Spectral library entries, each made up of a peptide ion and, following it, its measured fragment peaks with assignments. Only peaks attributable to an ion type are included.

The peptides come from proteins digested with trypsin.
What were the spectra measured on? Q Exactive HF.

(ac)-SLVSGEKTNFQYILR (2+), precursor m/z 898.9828
136.076; 212 = immonium Y
169.097; 77 = int VS-18
175.119; 224 = y1
187.107; 100 = int VS
225.123; 999 = b2-18
243.134; 552 = b2
274.104; 106 = int SGE
288.202; 260 = y2
314.207; 185 = a3
342.202; 346 = b3
401.284; 83 = y3
468.241; 70 = b5-18
564.351; 100 = y4
692.407; 104 = y5
839.482; 128 = y6
953.514; 251 = y7
1054.569; 428 = y8
1182.658; 192 = y9
1368.714; 220 = y11
1455.748; 336 = y12
1554.805; 116 = y13
Conf.: very high

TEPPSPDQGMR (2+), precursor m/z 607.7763
157.097; 224 = int PS-28
175.119; 313 = y1
185.093; 356 = int PS
203.102; 384 = a2
231.098; 194 = b2
491.240; 636 = y4
492.736; 291 = y9^2
703.316; 555 = y6
790.350; 416 = y7
887.400; 999 = y8
984.468; 166 = y9
Conf.: very high

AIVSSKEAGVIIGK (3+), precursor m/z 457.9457
129.102; 999 = y1-18
130.086; 158 = y1-17
147.113; 183 = y1
157.133; 757 = a2
159.112; 75 = y3^2
185.128; 175 = b2
186.123; 86 = y2-18
187.107; 131 = y2-17
204.134; 451 = y2
228.134; 370 = int AGV
317.217; 221 = y3
329.181; 47 = int KEA
430.306; 80 = y4
586.384; 58 = y6
657.423; 95 = y7
786.461; 104 = y8
Conf.: very high